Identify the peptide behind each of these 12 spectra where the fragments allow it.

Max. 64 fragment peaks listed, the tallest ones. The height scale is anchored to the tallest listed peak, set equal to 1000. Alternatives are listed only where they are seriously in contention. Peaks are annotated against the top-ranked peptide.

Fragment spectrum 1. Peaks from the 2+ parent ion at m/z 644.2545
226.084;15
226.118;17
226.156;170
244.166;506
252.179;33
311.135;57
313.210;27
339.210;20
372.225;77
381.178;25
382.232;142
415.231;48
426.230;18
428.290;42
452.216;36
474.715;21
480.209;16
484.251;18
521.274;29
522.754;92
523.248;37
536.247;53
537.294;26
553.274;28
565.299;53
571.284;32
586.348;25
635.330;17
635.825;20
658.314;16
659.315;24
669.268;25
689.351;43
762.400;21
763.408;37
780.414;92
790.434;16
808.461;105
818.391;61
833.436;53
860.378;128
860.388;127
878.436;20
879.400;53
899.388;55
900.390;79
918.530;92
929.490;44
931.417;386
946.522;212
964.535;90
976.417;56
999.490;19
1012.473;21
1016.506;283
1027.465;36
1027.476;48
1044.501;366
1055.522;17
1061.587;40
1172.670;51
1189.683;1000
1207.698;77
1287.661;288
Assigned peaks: 415.231 y4, 669.268 y6 +SS(ph), 879.400 y8 +PL, 484.251 y5-H3PO4, 571.284 y6-H3PO4, 474.715 y9-H3PO4^2+, 523.248 y10-H3PO4^2+, 311.135 b4-H3PO4, 521.274 b6-H3PO4
Peptide call: SGPS(ph)PLSS(ph)PNGK
Chance of being right: 0.75
Also possible: SGPS(ph)PLS(ph)SPNGK (prob. 0.15); something unlisted (prob. 0.10)
The doubt is over which residue is modified.

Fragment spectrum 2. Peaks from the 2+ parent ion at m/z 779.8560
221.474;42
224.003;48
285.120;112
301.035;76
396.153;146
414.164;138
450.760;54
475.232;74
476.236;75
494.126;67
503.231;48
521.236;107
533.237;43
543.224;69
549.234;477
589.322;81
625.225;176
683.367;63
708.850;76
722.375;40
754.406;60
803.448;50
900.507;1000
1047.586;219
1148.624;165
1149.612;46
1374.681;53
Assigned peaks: 476.236 y4, 589.322 y5 +L, 803.448 y7 +TI, 900.507 y8 +P, 450.760 y8^2+, 1047.586 y9 +F, 1148.624 y10 +T, 414.164 b4-H3PO4, 494.126 b4-H2O, 683.367 PTILEE internal
Peptide call: NS(ph)ETFPTILEEAK
Chance of being right: 0.98
Also possible: n/a
Modifications: phosphorylation on S2
Error: +0.7 ppm
Residues whose order the peaks leave open: N1-E3, T7-I8, E10-K13

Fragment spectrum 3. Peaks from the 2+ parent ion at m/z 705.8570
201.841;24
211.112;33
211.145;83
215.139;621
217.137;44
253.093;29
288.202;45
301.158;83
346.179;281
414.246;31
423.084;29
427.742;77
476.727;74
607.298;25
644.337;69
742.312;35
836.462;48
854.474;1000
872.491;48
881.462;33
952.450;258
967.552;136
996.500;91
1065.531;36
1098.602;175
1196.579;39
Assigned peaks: 288.202 y2 +LR, 742.312 y6, 952.450 y8 +PL, 476.727 y8^2+, 1065.531 y9 +L, 1196.579 y10 +M, 215.139 b2 +TL, 346.179 b3 +M, 414.246 y4-H3PO4, 644.337 y6-H3PO4, 854.474 y8-H3PO4, 427.742 y8-H3PO4^2+, 967.552 y9-H3PO4, 1098.602 y10-H3PO4, 211.145 LP internal
Peptide call: TLMLPLTEGS(ph)LR
Chance of being right: 0.85
Also possible: TLMLPLT(ph)EGSLR (prob. 0.15)
The doubt is over which residue is modified.
Modifications: phosphorylation on S10
Error: +0.3 ppm
Residues whose order the peaks leave open: T1-L2, P5-L6, T7-S10, L11-R12

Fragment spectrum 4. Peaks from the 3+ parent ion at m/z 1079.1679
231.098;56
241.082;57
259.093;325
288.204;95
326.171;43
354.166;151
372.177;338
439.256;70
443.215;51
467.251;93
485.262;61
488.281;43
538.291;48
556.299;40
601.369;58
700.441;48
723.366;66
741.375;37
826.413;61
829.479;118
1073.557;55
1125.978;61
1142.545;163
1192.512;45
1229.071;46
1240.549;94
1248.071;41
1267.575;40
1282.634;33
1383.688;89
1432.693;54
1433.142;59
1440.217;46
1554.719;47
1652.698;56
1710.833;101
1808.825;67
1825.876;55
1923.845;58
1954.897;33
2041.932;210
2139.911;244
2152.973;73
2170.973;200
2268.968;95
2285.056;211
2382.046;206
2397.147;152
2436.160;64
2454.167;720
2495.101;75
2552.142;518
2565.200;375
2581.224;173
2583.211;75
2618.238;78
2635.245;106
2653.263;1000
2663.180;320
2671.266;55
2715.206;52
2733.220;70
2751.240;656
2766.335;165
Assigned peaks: 288.204 y2 +LR, 488.281 y4 +AE, 601.369 y5 +L, 700.441 y6 +V, 829.479 y7 +E, 1073.557 y9 +ED, 1240.549 y10 +S(ph), 1652.698 y14, 1808.825 y15 +R, 1923.845 y16 +D, 2139.911 y18 +SE, 2268.968 y19 +E, 2382.046 y20 +L, 2495.101 y21 +L, 1248.071 y21^2+, 2552.142 y22 +G, 2751.240 y24 +AQ, 259.093 b2 +EE, 372.177 b3 +L, 485.262 b4 +I, 556.299 b5 +A, 741.375 b7 +QG, 1554.719 y14-H3PO4, 1710.833 y15-H3PO4, 1825.876 y16-H3PO4, 1954.897 y17-H3PO4, 2041.932 y18-H3PO4, 2170.973 y19-H3PO4, 1125.978 y19-H2O^2+, 1142.545 y20-H3PO4^2+, 2397.147 y21-H3PO4, 2454.167 y22-H3PO4, 1267.575 y22-H2O^2+, 2663.180 y23-NH3, 2653.263 y24-H3PO4, 2733.220 y24-H2O, 2766.335 y25-H3PO4, 1383.688 y25-H3PO4^2+, 1440.217 y26-H3PO4^2+, 241.082 b2-H2O, 354.166 b3-H2O, 467.251 b4-H2O, 538.291 b5-H2O, 723.366 b7-H2O, 231.098 a2
Peptide call: EELIAQGLLESEDRPAEDS(ph)EDEVLAELR
Chance of being right: 0.99
Also possible: n/a
Modifications: phosphorylation on S19
Error: +0.1 ppm
Residues whose order the peaks leave open: S11-E12, P15-D18, E20-D21, A25-E26, L27-R28

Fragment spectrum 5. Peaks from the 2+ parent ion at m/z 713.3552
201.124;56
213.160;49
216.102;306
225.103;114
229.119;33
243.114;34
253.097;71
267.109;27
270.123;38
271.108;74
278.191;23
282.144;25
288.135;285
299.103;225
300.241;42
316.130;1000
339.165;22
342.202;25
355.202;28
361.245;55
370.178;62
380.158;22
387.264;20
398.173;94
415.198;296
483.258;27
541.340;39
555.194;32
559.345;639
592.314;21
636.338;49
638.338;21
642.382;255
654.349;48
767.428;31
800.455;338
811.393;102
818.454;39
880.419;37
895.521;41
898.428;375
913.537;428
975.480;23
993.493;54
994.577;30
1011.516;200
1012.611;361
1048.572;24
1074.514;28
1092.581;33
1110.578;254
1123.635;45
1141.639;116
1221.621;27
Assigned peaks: 361.245 y3 +TIK, 559.345 y5 +PT, 811.393 y7 +AT(ph), 898.428 y8 +S, 1011.516 y9 +L, 1110.578 y10 +V, 316.130 b2 +WE, 415.198 b3 +V, 541.340 y5-H2O, 642.382 y6-H3PO4, 800.455 y8-H3PO4, 880.419 y8-H2O, 913.537 y9-H3PO4, 993.493 y9-H2O, 1012.611 y10-H3PO4, 1092.581 y10-H2O, 1141.639 y11-H3PO4, 1221.621 y11-H2O, 288.135 a2, 201.124 LS internal, 213.160 VL internal, 229.119 EV internal, 342.202 EVL internal
Peptide call: WEVLSAT(ph)PTTIK
Chance of being right: 0.99
Also possible: n/a
Modifications: phosphorylation on T7
Error: +0.4 ppm
Residues whose order the peaks leave open: W1-E2, A6-T7, P8-T9, T10-K12

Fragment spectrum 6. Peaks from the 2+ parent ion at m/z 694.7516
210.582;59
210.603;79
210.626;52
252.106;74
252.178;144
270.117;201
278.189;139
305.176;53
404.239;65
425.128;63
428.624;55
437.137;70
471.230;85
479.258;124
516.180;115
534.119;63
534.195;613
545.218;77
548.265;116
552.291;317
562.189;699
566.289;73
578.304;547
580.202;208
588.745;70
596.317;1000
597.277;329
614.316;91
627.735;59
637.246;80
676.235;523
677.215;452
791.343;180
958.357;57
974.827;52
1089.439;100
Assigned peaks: 305.176 y3 +GTK, 548.265 y6 +GGE, 791.343 y9 +GGE, 1089.439 y12-H3PO4, 545.218 y12-H3PO4^2+, 588.745 y13-H3PO4^2+
Peptide call: NSNS(ph)DGGEGGEGTK
Chance of being right: 0.85
Also possible: NS(ph)NSDGGEGGEGTK (prob. 0.05)
The doubt is over which residue is modified.
Modifications: phosphorylation on S4
Error: -0.2 ppm
Residues whose order the peaks leave open: N1-D5, G6-E8, G9-E11, G12-K14

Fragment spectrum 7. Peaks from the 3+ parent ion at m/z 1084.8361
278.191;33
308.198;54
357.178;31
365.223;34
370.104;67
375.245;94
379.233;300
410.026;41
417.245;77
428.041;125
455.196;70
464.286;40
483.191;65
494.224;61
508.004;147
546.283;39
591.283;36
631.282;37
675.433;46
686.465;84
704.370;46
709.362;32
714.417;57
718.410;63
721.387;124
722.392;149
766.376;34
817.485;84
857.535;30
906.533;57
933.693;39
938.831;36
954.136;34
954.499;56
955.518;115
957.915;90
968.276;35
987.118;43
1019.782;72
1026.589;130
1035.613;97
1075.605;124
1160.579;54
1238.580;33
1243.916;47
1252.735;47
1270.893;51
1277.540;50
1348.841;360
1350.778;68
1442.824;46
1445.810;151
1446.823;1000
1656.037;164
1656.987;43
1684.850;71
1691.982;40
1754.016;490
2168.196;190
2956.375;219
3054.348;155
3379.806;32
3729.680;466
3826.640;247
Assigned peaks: 417.245 y3 +ELR, 714.417 y6 +PTV, 546.283 y9^2+ +PLS(ph), 1160.579 y10-H3PO4, 709.362 y13-H3PO4^2+, 1684.850 y16-H3PO4
Peptide call: LNC(cam)SLLSSESTFMPVASGLS(ph)PLS(ph)PTVELR
Chance of being right: 0.55
Also possible: something unlisted (prob. 0.45)

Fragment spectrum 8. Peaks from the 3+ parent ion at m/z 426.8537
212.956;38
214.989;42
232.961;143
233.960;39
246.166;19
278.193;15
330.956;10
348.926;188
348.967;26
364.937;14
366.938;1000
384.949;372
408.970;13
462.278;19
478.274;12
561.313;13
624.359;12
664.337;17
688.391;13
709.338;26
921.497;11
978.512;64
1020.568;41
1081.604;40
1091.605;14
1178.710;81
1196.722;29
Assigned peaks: 624.359 y5, 921.497 y8-H3PO4, 978.512 y9-H3PO4
Peptide call: DSGS(ph)DLSHRPK
Chance of being right: 0.60
Also possible: DS(ph)GSDLSHRPK (prob. 0.25)
The doubt is over which residue is modified.

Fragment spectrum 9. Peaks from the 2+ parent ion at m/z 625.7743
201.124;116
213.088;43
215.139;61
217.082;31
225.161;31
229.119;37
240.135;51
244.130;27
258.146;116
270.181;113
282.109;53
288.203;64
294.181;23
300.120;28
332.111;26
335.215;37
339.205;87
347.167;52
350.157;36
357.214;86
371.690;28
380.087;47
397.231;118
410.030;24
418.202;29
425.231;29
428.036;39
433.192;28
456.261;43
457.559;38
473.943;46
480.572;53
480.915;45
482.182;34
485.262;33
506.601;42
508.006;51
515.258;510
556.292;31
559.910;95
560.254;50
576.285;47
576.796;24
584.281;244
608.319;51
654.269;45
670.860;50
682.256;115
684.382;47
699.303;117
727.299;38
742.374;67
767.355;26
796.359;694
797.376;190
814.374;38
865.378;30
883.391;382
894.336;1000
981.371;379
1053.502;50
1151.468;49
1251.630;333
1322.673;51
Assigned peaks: 347.167 y3 +GDR, 418.202 y4 +A, 515.258 y5 +P, 682.256 y6 +S(ph), 894.336 y8 +PD, 981.371 y9 +S, 1151.468 y11 +GL, 270.181 b3 +VGL, 357.214 b4 +S, 584.281 y6-H3PO4, 699.303 y7-H3PO4, 350.157 y7-H3PO4^2+, 796.359 y8-H3PO4, 883.391 y9-H3PO4, 482.182 y9-H2O^2+, 1053.502 y11-H3PO4, 339.205 b4-H2O, 201.124 LS internal, 213.088 PD internal, 240.135 GLS-H2O internal, 258.146 GLS internal, 282.109 SPD-H2O internal, 300.120 SPD internal, 380.087 PDS(ph) internal
Peptide call: VGLSPDS(ph)PAGDR
Chance of being right: 0.99
Also possible: n/a
Modifications: phosphorylation on S7
Error: +0.0 ppm
Residues whose order the peaks leave open: G2-L3, P5-D6, G10-R12

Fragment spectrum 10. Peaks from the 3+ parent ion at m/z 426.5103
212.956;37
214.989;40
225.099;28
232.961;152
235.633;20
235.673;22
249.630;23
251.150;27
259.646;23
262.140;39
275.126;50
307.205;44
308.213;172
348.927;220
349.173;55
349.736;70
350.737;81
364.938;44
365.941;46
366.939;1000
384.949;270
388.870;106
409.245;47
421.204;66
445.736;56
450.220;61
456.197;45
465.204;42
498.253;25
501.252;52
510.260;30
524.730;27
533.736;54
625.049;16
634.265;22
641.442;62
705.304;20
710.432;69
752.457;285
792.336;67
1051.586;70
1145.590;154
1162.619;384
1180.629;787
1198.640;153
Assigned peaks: 262.140 y2 +DK, 349.173 y3 +S, 450.220 y4 +T, 251.150 b2 +LH, 634.265 y6-H3PO4, 705.304 y7-H3PO4, 792.336 y8-H3PO4, 465.204 y9-H3PO4^2+, 533.736 y10-H3PO4^2+
Peptide call: LHHSAS(ph)DTSDK
Chance of being right: 0.60
Also possible: LHHS(ph)ASDTSDK (prob. 0.25)
The doubt is over which residue is modified.

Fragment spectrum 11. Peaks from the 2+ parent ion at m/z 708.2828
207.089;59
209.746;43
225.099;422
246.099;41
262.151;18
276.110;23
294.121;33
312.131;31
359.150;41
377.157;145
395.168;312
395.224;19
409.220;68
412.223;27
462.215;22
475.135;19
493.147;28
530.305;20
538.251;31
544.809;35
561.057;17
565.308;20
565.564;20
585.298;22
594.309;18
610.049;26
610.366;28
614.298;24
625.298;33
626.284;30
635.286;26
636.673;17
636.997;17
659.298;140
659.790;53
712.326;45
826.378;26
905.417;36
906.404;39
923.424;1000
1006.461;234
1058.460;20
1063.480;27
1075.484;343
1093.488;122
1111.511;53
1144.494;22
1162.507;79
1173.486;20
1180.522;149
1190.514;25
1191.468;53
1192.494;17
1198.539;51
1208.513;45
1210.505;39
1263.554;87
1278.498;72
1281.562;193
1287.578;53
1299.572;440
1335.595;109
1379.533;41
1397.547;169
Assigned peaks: 262.151 y2 +SR, 409.220 y3 +F, 625.298 y5 +SE, 712.326 y6 +S, 826.378 y7 +N, 923.424 y8 +P, 462.215 y8^2+, 1191.468 y10 +ST(ph), 1278.498 y11 +S, 225.099 b2 +HS, 312.131 b3 +S, 493.147 b4 +T(ph), 905.417 y8-H2O, 906.404 y8-NH3, 1006.461 y9-H3PO4, 1093.488 y10-H3PO4, 1180.522 y11-H3PO4, 207.089 b2-H2O, 294.121 b3-H2O, 395.168 b4-H3PO4, 475.135 b4-H2O, 659.298 precursor-H3PO4^2+
Peptide call: HSST(ph)PNSSEFSR
Chance of being right: 0.99
Also possible: n/a
Modifications: phosphorylation on T4
Error: -0.3 ppm
Residues whose order the peaks leave open: S8-E9, S11-R12

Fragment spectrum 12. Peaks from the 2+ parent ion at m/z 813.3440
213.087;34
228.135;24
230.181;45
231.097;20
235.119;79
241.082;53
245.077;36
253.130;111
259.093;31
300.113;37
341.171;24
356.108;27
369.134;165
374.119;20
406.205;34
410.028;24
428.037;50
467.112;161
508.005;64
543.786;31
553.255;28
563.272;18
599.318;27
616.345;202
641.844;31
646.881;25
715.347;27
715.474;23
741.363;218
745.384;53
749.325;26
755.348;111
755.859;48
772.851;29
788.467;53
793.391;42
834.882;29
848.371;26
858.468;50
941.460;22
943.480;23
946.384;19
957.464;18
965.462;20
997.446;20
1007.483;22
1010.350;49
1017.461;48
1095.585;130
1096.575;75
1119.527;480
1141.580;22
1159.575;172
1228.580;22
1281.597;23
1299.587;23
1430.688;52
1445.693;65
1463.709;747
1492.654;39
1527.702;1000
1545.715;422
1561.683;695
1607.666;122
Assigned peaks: 616.345 y5, 300.113 b3 +DSP, 1010.350 b9, 599.318 y5-NH3, 1228.580 y11-H3PO4, 1492.654 y13-H2O
Peptide call: DSPQGQT(ph)TDPSERK
Chance of being right: 0.35
Also possible: DSPQGQTT(ph)DPSERK (prob. 0.20); something unlisted (prob. 0.45)
The doubt is over which residue is modified.

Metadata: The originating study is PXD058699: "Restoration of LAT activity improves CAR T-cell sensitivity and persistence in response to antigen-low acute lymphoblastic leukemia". The sample originates from Homo sapiens. Proteins were digested with trypsin. The spectra were recorded on Q Exactive HF-X. These are deconvoluted peaks, so an ion of higher charge, the precursor included, can appear at its 1+ m/z.